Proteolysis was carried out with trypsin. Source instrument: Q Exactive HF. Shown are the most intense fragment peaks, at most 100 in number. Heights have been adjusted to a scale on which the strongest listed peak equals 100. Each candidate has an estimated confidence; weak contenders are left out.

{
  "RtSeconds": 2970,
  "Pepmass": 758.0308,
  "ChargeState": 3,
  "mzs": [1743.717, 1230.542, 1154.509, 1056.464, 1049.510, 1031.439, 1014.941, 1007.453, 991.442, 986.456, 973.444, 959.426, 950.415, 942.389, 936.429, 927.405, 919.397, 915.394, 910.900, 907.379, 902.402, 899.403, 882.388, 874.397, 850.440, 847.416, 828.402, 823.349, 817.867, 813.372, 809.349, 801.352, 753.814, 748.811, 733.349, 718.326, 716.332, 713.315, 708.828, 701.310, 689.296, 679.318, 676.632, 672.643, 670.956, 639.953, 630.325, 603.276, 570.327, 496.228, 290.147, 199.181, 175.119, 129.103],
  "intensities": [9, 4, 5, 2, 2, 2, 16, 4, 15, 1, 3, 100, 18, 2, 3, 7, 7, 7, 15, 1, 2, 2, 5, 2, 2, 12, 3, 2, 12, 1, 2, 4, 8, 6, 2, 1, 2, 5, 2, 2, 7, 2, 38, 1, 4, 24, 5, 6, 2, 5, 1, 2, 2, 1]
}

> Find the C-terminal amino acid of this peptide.
Arginine, written R.

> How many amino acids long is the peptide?
Residue count: 20.

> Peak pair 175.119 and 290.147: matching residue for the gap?
For a gap of 115.028, the match is aspartate (D), with residue mass 115.027.

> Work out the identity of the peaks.
y(1) 175.12
a(2) 199.18
y(2) 290.15
y(8)++ 496.23
y(10)++ 603.28
y(17)+++ 639.95
y(12)++ 689.30
y(6)-NH3 716.33
y(6) 733.35
y(13)++ 753.81
y(14)-NH3++ 809.35
y(14)++ 817.87
y(15)++ 882.39
y(16)-NH3++ 902.40
y(16)++ 910.90
y(17)-H2O++ 950.42
y(17)++ 959.43
y(8)-H2O 973.44
y(8) 991.44
y(18)-NH3++ 1014.94
b(10)-H2O 1049.51

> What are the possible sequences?
LLQPGEKEGDVDEEASREDR [99%]